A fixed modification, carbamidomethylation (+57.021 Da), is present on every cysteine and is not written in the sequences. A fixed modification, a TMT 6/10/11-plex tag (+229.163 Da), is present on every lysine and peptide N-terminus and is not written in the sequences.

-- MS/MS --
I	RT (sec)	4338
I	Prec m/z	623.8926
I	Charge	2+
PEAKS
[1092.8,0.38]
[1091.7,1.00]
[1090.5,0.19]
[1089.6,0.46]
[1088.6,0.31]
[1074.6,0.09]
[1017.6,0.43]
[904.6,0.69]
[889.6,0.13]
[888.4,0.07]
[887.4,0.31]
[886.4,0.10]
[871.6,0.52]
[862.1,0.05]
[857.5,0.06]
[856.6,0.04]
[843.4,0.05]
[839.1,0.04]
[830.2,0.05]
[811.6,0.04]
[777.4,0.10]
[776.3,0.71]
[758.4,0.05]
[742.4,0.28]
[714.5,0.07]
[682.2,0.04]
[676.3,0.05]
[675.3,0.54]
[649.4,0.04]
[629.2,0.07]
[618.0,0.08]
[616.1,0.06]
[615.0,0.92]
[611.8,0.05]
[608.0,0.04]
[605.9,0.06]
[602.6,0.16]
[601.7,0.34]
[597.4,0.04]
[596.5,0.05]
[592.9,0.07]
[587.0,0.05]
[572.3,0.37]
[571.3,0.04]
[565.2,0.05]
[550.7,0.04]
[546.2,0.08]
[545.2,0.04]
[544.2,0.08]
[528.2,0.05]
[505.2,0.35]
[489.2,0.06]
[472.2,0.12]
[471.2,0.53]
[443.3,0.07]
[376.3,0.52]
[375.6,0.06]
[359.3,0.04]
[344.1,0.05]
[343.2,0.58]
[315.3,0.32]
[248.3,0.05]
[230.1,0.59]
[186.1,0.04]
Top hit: LQTGIEK
ID confidence: almost certain, 99%
Competing matches: -
Modified residues: only the fixed ones; Theoretical neutral mass: 1245.7698 Da; Precursor mass error: +0.7 ppm; Source protein: Dynein heavy chain 8 (PAPYR_5947, A0ABQ8ULL9); Protein positions: 2767-2773; Measured neutral mass: 1245.771 Da; Order not shown by the fragments: none
Fragment assignments:
parent-H2O^2: 615.0
y5: 776.3
y6: 904.6
b1: 343.2
y4: 675.3
b2: 471.2
y1: 376.3
b3: 572.3
y2: 505.2
a1: 315.3
b5: 742.4
b2 iso1: 472.2
y6-H2O: 886.4
y5 iso1: 777.4
a3: 544.2
a5: 714.5
a2: 443.3
b4: 629.2
y5-H2O: 758.4
y4 iso1: 676.3

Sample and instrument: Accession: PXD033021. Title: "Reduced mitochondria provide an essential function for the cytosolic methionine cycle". The sample is from Paratrimastix pyriformis. Sample details: material: cells; tmt channels: differential centrifugation subcellular fractions (LOPIT). Protease: trypsin. Instrument: Orbitrap Fusion, CID. MS2 resolution: low (0.5 m/z tolerance).